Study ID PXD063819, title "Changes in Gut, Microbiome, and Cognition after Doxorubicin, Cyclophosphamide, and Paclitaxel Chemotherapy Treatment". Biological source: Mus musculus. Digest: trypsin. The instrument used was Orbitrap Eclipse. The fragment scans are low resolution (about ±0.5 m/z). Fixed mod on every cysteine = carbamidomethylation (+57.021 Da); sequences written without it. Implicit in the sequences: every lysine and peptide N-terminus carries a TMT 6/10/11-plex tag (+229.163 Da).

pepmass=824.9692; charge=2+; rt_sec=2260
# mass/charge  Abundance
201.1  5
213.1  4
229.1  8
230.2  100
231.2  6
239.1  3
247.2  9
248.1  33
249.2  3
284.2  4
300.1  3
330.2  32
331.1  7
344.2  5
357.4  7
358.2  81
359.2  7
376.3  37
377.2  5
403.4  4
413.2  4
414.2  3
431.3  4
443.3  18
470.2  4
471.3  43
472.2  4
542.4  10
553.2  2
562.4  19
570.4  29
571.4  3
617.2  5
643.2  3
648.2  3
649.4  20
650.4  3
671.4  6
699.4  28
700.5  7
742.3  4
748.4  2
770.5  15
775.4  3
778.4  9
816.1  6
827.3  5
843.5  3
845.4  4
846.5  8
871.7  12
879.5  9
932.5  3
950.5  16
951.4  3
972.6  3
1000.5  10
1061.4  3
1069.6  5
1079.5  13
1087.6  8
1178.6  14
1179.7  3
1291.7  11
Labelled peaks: 376.3 = y(1), 562.4 = y(2), 649.4 = y(3), 778.4 = y(4), 879.5 = y(5), 950.5 = y(6), 1079.5 = y(7), 1178.6 = y(8), 1291.7 = y(9), 358.2 = b(1), 471.3 = b(2), 570.4 = b(3), 699.4 = b(4), 770.5 = b(5), 871.7 = b(6), 1000.5 = b(7), 1087.6 = b(8), 932.5 = y(6)-H2O, 1069.6 = b(8)-H2O, 330.2 = a(1), 443.3 = a(2), 542.4 = a(3), 671.4 = a(4), 843.5 = a(6), 972.6 = a(7), 816.1 = precursor-H2O^2, 377.2 = y(1) 13C, 472.2 = b(2) 13C, 571.4 = b(3) 13C, 650.4 = y(3) 13C, 700.5 = b(4) 13C, 951.4 = y(6) 13C, 1179.7 = y(8) 13C
Likeliest peptide: QIVEATESWK
Confidence: very high
Mods: only the fixed ones; Chemical formula: C69[13C]8H123N15[15N]2O22; Matched intensity: 65%; From protein: Intercellular adhesion molecule 2 (Icam2, P35330); Measured neutral mass: 1647.924 Da